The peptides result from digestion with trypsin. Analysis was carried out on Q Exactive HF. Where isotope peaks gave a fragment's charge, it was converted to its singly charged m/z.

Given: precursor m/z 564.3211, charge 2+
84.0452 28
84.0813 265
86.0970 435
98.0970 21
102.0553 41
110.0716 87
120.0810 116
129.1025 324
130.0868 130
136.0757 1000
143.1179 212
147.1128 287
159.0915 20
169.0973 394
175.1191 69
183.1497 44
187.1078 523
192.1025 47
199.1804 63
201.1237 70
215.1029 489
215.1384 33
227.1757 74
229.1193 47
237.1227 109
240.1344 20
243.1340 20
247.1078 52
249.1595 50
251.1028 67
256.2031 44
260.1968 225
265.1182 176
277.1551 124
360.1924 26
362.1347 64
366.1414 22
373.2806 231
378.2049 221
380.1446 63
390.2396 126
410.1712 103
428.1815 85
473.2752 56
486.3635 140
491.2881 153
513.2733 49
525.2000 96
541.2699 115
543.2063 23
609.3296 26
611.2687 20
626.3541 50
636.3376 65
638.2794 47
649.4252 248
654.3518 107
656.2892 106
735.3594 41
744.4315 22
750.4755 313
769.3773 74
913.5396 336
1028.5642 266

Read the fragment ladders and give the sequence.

The precursor appears at m/z 564.3211 with charge 2+; its neutral mass is 1126.628 Da.

Stepping through the y ions from the C-terminus, beginning from water plus a proton (19.018):
y1 147.1128: +128.0950 = K
y2 260.1968: +113.0840 = L/I
y3 373.2806: +113.0838 = L/I
y4 486.3635: +113.0829 = L/I
y5 649.4252: +163.0617 = Y
y6 750.4755: +101.0503 = T
y7 913.5396: +163.0641 = Y
y8 1028.5642: +115.0246 = D
Last y ion to MH+: 99.07 = V

The match is the peptide VDYTYLLIK. Its calculated mass is 1126.627 Da. Caveat: nothing in these steps tells L from I.

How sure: high
Assigned peaks: 84.0813 imm K-NH3, 86.0970 imm L/I, 129.1025 y1-H2O, 130.0868 y1-NH3, 136.0757 imm Y, 147.1128 y1, 187.1078 a2, 199.1804 LL-CO internal, 215.1029 b2, 227.1757 LL internal, 237.1227 YT-CO internal, 247.1078 YT-H2O internal, 249.1595 YL-CO internal, 260.1968 y2, 265.1182 YT internal, 277.1551 YL internal, 360.1924 TYL-H2O internal, 362.1347 DYT-H2O internal, 373.2806 y3, 378.2049 TYL internal, 380.1446 DYT internal, 390.2396 YLL internal, 410.1712 YTY-H2O internal, 428.1815 YTY internal, 486.3635 y4, 491.2881 TYLL internal, 543.2063 DYTY internal, 649.4252 y5, 750.4755 y6, 913.5396 y7, 1028.5642 y8